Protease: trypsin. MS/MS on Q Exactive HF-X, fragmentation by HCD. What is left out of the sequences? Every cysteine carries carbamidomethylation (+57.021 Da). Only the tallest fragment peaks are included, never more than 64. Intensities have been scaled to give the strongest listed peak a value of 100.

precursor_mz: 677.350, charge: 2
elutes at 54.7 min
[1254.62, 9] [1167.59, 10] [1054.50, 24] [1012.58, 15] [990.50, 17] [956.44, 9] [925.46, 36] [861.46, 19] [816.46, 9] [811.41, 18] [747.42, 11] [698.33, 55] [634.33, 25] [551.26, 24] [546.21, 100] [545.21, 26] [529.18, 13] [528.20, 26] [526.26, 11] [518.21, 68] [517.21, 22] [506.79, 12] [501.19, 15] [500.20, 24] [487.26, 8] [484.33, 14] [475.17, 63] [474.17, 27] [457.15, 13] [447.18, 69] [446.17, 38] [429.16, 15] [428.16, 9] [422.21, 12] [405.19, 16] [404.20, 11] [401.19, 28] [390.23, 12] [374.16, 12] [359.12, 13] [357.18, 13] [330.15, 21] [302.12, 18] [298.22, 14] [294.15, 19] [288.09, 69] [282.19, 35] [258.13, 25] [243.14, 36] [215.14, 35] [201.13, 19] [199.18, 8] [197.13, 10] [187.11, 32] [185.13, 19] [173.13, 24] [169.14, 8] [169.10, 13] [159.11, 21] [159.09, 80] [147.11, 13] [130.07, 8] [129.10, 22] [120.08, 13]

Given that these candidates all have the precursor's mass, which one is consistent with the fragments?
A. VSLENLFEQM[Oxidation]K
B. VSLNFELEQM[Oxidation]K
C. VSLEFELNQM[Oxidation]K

Option: A; peptide: VSLENLFEQM[Oxidation]K.

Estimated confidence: 99%
Matched peaks:
120.08 Imm-F
129.10 y1-H2O
147.11 y1
159.11 a2
169.10 b2-H2O
187.11 b2
282.19 b3-H2O
294.15 y2
357.18 int(LEN)
404.20 y3-H2O
405.19 y3-NH3
422.21 y3
487.26 y4-CH4SO
526.26 b5-NH3
551.26 y4
634.33 y5-CH4SO
698.33 y5
747.42 y6-CH4SO
811.41 y6
861.46 y7-CH4SO
925.46 y7
990.50 y8-CH4SO
1054.50 y8
1167.59 y9
1254.62 y10